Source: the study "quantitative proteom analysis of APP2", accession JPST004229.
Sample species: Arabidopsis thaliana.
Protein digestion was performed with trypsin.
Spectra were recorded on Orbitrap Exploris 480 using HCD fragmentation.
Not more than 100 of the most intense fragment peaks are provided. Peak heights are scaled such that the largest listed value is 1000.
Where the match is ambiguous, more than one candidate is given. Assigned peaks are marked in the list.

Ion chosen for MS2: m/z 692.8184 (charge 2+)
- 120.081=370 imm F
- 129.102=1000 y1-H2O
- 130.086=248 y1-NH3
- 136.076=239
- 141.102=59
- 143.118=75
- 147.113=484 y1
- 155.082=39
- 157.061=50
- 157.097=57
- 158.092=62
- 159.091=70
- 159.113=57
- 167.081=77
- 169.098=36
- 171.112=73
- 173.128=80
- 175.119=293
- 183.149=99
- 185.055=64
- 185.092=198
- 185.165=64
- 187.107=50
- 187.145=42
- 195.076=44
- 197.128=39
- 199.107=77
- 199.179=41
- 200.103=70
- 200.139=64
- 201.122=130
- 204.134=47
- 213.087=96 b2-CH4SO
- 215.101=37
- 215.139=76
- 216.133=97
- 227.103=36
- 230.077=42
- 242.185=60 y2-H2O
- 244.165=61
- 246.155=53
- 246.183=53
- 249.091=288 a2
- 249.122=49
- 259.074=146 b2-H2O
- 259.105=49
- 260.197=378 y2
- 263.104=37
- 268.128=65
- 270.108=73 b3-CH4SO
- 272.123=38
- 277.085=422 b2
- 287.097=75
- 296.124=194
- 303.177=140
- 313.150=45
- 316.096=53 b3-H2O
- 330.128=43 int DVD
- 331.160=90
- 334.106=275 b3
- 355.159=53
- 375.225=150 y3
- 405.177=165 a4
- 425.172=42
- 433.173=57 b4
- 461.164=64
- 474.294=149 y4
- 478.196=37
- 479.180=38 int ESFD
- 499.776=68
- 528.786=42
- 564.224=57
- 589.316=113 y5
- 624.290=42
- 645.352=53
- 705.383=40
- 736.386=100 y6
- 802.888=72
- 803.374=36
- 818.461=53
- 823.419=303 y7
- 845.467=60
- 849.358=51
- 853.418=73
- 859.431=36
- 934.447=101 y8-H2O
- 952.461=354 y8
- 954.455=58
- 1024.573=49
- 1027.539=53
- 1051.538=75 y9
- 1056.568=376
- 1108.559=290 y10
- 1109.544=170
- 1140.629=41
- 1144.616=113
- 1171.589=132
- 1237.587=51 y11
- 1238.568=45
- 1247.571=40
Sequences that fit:
- M[Oxidation]EGVESFDVDIK (prob. 0.99)
Modifications: oxidation on M1
Formula: C59H93N13O23S
Calculated mass: 1383.6228 Da
Intensity explained: 52%
Cleavages seen: 11 of 11
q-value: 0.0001